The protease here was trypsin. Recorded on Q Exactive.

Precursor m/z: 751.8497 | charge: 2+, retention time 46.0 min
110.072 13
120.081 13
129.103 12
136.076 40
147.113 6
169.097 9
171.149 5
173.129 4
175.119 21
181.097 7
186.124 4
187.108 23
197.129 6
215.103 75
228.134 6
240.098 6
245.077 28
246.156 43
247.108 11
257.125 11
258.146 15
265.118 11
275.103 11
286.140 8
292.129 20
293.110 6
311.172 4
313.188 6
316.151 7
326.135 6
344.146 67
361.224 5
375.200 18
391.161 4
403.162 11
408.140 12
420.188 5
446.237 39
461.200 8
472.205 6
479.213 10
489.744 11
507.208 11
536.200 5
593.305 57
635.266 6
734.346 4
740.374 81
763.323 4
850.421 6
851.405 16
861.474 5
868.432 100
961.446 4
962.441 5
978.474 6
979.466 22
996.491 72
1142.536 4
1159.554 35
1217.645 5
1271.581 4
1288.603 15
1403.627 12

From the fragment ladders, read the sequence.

The 2+ precursor ion, m/z 751.8497, has neutral mass 1501.685 Da.

y ladder (C-terminus first), start = water + proton (19.018):
y1 175.119: +156.101 = R
y2 246.156: +71.037 = A
y3 375.200: +129.044 = E
y4 446.237: +71.037 = A
y5 593.305: +147.068 = F
y6 740.374: +147.069 = F
y7 868.432: +128.058 = Q
y8 996.491: +128.059 = Q
y9 1159.554: +163.063 = Y
y10 1288.603: +129.049 = E
y11 1403.627: +115.024 = D
End of the y ladder to MH+: 99.07 = V

From a start of one proton (1.007), the b ions read from the N-terminal end:
b2 215.103: +214.096 = possibly D + V (order not shown)
b3 344.146: +129.043 = E
b4 507.208: +163.062 = Y
b5 635.266: +128.058 = Q
b6 763.323: +128.057 = Q

It matches VDEYQQFFAEAR, which is 1501.684 Da by calculation.

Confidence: 99%
Ions assigned: y1 +R = 175.119, y2 +A = 246.156, y3 +E = 375.200, y4 +A = 446.237, y5 +F = 593.305, y6 +F = 740.374, y7 +Q = 868.432, y8 +Q = 996.491, y9 +Y = 1159.554, y10 +E = 1288.603, y11 +D = 1403.627, b2 +VD = 215.103, b3 +E = 344.146, b4 +Y = 507.208, b5 +Q = 635.266, b6 +Q = 763.323, y7-18 = 850.421, y7-17 = 851.405, y8-18 = 978.474, y8-17 = 979.466, y8-18^2 = 489.744, y9-17 = 1142.536, y10-17 = 1271.581, b3-18 = 326.135, a2 = 187.108, a3 = 316.151, a4 = 479.213, DE internal = 245.077, QQ internal = 257.125, EY-28 internal = 265.118, EY-18 internal = 275.103, YQ internal = 292.129, EY internal = 293.110, DEY internal = 408.140, YQQ internal = 420.188, DEYQ internal = 536.200, immonium F = 120.081, immonium Y = 136.076